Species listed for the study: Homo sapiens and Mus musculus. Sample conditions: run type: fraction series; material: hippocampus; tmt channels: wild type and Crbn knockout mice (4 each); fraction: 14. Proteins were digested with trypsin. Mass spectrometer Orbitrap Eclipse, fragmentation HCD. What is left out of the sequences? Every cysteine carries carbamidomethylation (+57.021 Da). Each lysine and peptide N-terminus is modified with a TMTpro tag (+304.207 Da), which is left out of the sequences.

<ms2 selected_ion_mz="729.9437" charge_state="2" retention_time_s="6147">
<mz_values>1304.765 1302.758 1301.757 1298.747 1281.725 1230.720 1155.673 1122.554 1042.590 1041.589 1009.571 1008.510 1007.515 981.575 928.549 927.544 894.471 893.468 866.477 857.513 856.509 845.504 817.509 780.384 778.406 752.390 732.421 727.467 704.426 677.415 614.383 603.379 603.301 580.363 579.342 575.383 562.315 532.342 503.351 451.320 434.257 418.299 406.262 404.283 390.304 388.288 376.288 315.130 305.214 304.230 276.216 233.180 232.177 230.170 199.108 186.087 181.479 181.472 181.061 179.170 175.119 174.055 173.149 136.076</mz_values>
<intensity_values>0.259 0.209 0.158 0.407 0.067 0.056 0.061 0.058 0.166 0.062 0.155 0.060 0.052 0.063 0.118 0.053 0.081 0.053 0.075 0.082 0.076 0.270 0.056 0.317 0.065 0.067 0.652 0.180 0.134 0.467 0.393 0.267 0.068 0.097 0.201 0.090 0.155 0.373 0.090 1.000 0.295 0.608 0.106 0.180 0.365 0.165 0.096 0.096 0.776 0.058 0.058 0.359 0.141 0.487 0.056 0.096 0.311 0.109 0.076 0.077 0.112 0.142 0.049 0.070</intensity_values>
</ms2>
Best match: LNAELYK
Conf.: 99%
Monoisotopic mass: 1457.8739 Da | Error: -0.7 ppm | Matched intensity: 46% | Bonds covered: 6 of 6 | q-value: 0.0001 | Protein match: Coiled-coil-helix-coiled-coil-helix domain containing 6 (Chchd6, E9Q4M4) | Location: 175-181 | Taxon: Mus musculus
Fragment annotation: y1 = 451.320; intact tag = 305.214; b4 = 732.421; b1 = 418.299; y2 = 614.383; b2 = 532.342; a1 = 390.304; b5 = 845.504; b3 = 603.379; y3 = 727.467; a4 = 704.426; internal NAE = 315.130; a3 = 575.383; y4 isotope = 857.513; y4 = 856.509; immonium Y = 136.076; y6 = 1041.589; a5 = 817.509; y5 = 927.544